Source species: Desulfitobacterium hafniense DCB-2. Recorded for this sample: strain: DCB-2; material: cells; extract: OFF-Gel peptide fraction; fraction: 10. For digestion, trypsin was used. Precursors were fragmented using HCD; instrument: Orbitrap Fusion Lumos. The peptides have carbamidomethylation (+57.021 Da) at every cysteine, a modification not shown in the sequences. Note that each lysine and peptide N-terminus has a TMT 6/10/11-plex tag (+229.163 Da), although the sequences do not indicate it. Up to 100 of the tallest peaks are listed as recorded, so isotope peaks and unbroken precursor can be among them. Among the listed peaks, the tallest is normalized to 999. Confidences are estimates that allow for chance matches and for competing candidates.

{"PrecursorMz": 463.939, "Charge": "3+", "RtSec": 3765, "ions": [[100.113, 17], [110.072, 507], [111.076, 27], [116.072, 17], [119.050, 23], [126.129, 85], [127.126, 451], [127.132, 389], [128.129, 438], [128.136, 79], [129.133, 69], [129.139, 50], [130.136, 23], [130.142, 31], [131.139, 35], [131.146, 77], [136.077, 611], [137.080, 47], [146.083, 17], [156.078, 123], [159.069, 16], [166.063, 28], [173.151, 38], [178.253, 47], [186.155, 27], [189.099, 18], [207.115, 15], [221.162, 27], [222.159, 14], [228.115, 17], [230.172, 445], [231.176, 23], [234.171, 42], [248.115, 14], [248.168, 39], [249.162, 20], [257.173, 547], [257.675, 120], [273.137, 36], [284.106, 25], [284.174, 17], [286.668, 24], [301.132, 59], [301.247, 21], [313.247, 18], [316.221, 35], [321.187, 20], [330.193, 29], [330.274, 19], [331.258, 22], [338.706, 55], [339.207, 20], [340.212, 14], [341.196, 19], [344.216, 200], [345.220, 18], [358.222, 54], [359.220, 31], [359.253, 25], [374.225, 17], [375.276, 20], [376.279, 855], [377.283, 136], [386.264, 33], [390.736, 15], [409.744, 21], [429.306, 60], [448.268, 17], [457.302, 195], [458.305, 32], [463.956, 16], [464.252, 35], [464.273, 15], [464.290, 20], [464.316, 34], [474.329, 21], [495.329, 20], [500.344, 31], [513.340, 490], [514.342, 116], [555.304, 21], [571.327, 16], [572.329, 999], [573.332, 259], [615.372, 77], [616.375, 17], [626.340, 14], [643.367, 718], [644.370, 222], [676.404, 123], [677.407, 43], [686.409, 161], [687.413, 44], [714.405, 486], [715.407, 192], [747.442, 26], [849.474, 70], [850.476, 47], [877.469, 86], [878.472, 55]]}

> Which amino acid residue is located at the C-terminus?
Lysine, symbol K.

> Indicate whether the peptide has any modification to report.
No.

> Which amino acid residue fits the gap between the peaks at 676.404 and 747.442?
The spacing comes out at 71.038. That corresponds to alanine (A), residue mass 71.037.

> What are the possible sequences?
NLDAAYHK
Confidence: almost certain
Alternative assignments: none

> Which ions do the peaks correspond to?
b3 = 572.329 | y1 = 376.279 | b4 = 643.367 | Imm-Y = 136.077 | y2 2+ = 257.173 | Imm-H = 110.072 | y2 = 513.340 | b5 = 714.405 | reporter = 127.126 | intact tag = 230.172 | reporter = 128.129 | reporter = 127.132 | b3 M+1 = 573.332 | b4 M+1 = 644.370 | b1 = 344.216 | b2 = 457.302 | b5 M+1 = 715.407 | a5 = 686.409 | y1 M+1 = 377.283 | y3 = 676.404 | y2 2+ M+1 = 257.675 | y2 M+1 = 514.342 | b6 = 877.469 | reporter = 126.129 | reporter = 128.136 | a4 = 615.372 | reporter = 131.146 | a6 = 849.474 | reporter = 129.133 | a2 = 429.306 | int YH = 301.132 | y3 2+ = 338.706 | b6 M+1 = 878.472 | reporter = 129.139 | a6 M+1 = 850.476 | Imm-Y M+1 = 137.080 | a5 M+1 = 687.413 | y3 M+1 = 677.407 | int YH-CO = 273.137 | a1 = 316.221 | reporter = 131.139 | b2 M+1 = 458.305 | reporter = 130.142 | y3-NH3 2+ = 330.193 | Imm-H M+1 = 111.076 | y4 = 747.442 | y1-NH3 = 359.253 | reporter = 130.136 | intact tag M+1 = 231.176 | b3-NH3 = 555.304 | y5 2+ = 409.744 | y2-H2O = 495.329 | y3 2+ M+1 = 339.207 | b1 M+1 = 345.220 | y4 2+ = 374.225 | a4 M+1 = 616.375 | b4-NH3 = 626.340

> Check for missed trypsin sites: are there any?
Zero.

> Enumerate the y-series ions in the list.
y1, y2, y3, y4 and y5.

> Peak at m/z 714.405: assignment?
Peak at m/z 714.405, assigned b5: the first 5 residues (NLDAA), charge 1+.